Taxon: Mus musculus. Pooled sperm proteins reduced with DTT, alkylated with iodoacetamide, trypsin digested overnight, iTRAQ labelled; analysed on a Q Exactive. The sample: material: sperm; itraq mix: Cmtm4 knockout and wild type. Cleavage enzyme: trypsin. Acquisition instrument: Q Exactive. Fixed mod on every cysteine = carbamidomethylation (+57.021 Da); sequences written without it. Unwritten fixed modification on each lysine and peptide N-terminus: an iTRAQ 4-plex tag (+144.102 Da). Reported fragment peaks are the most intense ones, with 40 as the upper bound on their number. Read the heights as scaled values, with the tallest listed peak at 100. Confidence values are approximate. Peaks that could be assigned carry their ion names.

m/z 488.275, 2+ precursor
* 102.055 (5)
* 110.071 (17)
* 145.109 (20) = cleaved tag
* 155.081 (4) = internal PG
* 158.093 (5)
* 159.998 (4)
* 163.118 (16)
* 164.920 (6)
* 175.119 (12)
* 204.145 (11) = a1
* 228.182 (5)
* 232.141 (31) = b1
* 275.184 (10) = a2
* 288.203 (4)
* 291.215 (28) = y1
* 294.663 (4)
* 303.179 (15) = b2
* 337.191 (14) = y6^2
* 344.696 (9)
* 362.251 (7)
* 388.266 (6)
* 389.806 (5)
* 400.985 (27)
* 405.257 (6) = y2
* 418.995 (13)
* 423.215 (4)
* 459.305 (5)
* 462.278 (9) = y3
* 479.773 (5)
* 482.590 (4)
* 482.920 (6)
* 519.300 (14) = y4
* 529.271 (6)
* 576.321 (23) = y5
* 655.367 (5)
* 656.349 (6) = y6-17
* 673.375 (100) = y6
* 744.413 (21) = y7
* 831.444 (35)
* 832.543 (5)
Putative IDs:
1) SAPGGGNK: firm, 99%
PTMs: only the fixed ones
Elemental formula: C35[13C]6H70N12[15N]2O13
Calculated mass: 974.5389 Da
Backbone bonds with an ion: 7 of 7
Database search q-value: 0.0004
Source protein: Nucleophosmin (Npm1, Q61937)
Residues: 143-150